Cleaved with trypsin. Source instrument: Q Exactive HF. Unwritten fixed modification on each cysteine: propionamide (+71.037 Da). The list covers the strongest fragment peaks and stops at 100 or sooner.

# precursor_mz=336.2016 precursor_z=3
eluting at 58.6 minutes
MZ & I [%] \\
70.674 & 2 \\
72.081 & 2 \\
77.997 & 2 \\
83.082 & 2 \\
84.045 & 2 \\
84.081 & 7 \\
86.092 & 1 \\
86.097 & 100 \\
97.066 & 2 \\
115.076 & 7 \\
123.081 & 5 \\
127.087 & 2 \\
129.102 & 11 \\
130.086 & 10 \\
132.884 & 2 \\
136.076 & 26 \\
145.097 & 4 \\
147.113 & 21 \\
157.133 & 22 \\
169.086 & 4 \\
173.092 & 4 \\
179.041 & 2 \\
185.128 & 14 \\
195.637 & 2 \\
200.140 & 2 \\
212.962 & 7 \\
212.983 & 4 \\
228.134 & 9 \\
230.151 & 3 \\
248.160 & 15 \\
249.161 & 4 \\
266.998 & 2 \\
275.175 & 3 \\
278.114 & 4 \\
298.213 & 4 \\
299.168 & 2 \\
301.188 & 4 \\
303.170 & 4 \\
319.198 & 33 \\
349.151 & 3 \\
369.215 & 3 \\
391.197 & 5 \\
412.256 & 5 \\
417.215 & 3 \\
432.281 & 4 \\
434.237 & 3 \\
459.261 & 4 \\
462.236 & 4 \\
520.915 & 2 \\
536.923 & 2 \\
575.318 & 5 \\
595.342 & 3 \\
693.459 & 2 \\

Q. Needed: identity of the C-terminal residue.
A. Lysine (K)

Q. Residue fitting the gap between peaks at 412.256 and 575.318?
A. The interval measures 163.062 and matches tyrosine (Y), residue mass 163.063.

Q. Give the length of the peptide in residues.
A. It has 9 residues.

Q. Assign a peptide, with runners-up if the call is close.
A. AILNYIATK (confidence 0.99)

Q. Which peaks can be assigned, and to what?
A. 84.081 = imm(K-17) | 86.097 = imm(L/I) | 129.102 = y1-18 | 130.086 = y1-17 | 136.076 = imm(Y) | 145.097 = int. AT-28 | 147.113 = y1 | 157.133 = a2 | 173.092 = int. AT | 185.128 = b2 | 200.140 = int. LN-28 | 228.134 = int. LN | 230.151 = y2-18 | 248.160 = y2 | 278.114 = int. NY | 298.213 = b3 | 301.188 = y3-18 | 319.198 = y3 | 391.197 = int. LNY | 412.256 = b4 | 432.281 = y4 | 462.236 = int. NYIA | 575.318 = b5 | 595.342 = y5

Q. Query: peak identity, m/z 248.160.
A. Peak at m/z 248.160, assigned y2: the last 2 residues (TK), charge 1+.

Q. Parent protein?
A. Glutathione S-transferase A1 (GSTA1, Q28035), residues 70 to 78; it is shared, with other genes numbering 2.

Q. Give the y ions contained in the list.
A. y1, y2, y3, y4 and y5.